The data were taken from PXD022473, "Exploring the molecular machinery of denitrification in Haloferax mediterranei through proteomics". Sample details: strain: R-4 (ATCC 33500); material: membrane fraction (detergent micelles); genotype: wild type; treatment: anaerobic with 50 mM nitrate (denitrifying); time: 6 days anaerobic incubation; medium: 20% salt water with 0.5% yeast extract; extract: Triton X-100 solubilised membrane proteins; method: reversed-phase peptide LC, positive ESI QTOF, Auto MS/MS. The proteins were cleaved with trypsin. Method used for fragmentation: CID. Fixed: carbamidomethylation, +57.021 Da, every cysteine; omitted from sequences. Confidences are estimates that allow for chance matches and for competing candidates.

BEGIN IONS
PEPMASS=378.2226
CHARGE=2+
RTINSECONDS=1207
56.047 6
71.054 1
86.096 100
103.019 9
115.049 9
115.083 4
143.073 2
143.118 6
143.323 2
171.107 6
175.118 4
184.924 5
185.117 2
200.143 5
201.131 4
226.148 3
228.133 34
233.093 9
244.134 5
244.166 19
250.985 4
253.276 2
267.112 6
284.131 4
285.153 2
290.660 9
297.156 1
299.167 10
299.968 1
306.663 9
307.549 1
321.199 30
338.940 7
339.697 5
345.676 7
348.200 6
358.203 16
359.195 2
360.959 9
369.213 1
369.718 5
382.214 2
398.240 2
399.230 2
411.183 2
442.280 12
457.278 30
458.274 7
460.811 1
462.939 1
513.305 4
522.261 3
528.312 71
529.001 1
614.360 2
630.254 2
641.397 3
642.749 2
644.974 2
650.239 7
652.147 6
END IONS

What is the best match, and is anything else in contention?
#1 GGIAVNPK 95%

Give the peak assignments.
immonium L/I 86.096
b(2) 115.049
a(3) 200.143
b(3) 228.133
y(2) 244.166
int. AVN 285.153
b(4) 299.167
y(6) 2+ 321.199
y(3) 358.203
parent-H2O 2+ 369.213
parent-NH3 2+ 369.718
b(5) 398.240
y(4) 457.278
y(5) 528.312
y(6) 641.397

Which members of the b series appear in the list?
b2, b3, b4 and b5.

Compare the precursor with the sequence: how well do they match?
Computed m/z 378.2241, giving -4.1 ppm error.

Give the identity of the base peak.
At m/z 86.096 the ion is immonium L/I, which denotes the immonium ion of leucine or isoleucine.

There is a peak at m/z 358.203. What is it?
The peak at m/z 358.203 belongs to y(3), i.e. the last 3 residues (NPK), charge 1+.